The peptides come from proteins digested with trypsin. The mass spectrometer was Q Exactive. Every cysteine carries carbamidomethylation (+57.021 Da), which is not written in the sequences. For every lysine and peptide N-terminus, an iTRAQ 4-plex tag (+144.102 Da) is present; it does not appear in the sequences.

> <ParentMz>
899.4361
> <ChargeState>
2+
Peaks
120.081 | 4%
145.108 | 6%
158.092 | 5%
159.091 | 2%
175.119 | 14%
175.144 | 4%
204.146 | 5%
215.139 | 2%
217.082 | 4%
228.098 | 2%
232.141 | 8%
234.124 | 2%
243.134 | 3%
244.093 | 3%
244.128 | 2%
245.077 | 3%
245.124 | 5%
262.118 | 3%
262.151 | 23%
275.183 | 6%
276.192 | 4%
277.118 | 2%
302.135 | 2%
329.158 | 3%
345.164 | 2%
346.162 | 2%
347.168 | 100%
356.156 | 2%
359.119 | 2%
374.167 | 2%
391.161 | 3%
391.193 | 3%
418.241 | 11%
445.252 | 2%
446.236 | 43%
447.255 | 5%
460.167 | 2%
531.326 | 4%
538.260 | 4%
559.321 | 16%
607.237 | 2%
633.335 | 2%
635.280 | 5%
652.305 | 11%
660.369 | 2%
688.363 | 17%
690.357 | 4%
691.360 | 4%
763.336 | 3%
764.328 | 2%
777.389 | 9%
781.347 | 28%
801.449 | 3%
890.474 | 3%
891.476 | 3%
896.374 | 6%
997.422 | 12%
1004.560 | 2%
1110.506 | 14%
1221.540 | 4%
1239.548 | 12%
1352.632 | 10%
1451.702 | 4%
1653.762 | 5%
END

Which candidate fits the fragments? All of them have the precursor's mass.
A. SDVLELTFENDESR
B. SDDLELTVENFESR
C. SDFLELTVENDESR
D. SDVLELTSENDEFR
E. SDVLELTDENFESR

E, which is SDVLELTDENFESR.

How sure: 99%
Labelled peaks: 120.081 -> imm(F); 145.108 -> whole tag; 158.092 -> y1-NH3; 175.119 -> y1; 204.146 -> a1; 215.139 -> int. LT; 217.082 -> int. TD; 232.141 -> b1; 234.124 -> int. NF-CO; 243.134 -> int. LE; 244.093 -> int. EN; 245.077 -> int. DE; 245.124 -> y2-NH3; 262.118 -> int. NF; 262.151 -> y2; 277.118 -> int. FE; 329.158 -> b2-H2O; 347.168 -> b2; 359.119 -> int. DEN; 374.167 -> y3-NH3; 391.161 -> int. ENF; 391.193 -> y3; 418.241 -> a3; 446.236 -> b3; 460.167 -> int. TDEN; 531.326 -> a4; 538.260 -> y4; 559.321 -> b4; 635.280 -> y5-NH3; 652.305 -> y5; 660.369 -> a5; 688.363 -> b5; 763.336 -> y6-H2O; 764.328 -> y6-NH3; 781.347 -> y6; 801.449 -> b6; 896.374 -> y7; 997.422 -> y8; 1110.506 -> y9; 1221.540 -> y10-H2O; 1239.548 -> y10; 1352.632 -> y11; 1451.702 -> y12